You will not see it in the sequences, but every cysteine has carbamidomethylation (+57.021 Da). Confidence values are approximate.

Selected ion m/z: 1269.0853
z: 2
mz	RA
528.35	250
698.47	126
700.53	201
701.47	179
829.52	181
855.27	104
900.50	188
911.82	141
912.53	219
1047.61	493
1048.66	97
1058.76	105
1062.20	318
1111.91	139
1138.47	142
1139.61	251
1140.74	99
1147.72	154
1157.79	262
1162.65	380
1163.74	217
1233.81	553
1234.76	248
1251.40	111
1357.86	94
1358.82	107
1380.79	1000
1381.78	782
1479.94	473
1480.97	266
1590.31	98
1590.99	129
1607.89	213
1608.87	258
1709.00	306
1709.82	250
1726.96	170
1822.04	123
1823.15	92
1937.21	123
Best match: EDAVWDLTQVFADFAEGDFHPK
Estimated confidence: confident
Formula: C117H161N27O37
Precursor error: +0.5 ppm
Explained intensity: 89%
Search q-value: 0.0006
Protein match: Uncharacterized protein SAV0968 (SAV0968, Q99VC2)
Taxon: Staphylococcus aureus
Neutral mass: 2536.156 Da
Peak annotations: 1380.79 -> y12, 1381.78 -> y12+i, 1233.81 -> y11, 1047.61 -> y9, 1479.94 -> y13, 1162.65 -> y10, 1062.20 -> y18²⁺, 1709.00 -> y15, 1480.97 -> y13+i, 1157.79 -> b10, 1608.87 -> y14+i, 1139.61 -> b10-H2O, 528.35 -> y4, 1709.82 -> y15+i, 1234.76 -> y11+i, 912.53 -> b8-H2O, 1163.74 -> y10+i, 1607.89 -> y14, 700.53 -> y6, 900.50 -> y8, 829.52 -> y7 or b7, 911.82 -> y16²⁺, 1111.91 -> y19²⁺, 698.47 -> b6-H2O, 1937.21 -> y17, 1822.04 -> y16, 1358.82 -> b12-NH3, 1058.76 -> b9, 855.27 -> y15²⁺, 1048.66 -> y9+i, 1357.86 -> b12-H2O, 1823.15 -> y16+i

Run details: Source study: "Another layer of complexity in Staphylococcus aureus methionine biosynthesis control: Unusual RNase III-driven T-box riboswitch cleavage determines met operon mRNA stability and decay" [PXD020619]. Species sampled: Staphylococcus aureus subsp. aureus str. Newman. Recorded for this sample: strain: Newman; material: cells; medium: chemically defined medium without methionine; treatment: methionine addition after methionine deprivation; dose: 10 mM methionine. Peptides were generated by digestion with trypsin. Fragment tolerance: 0.5 m/z.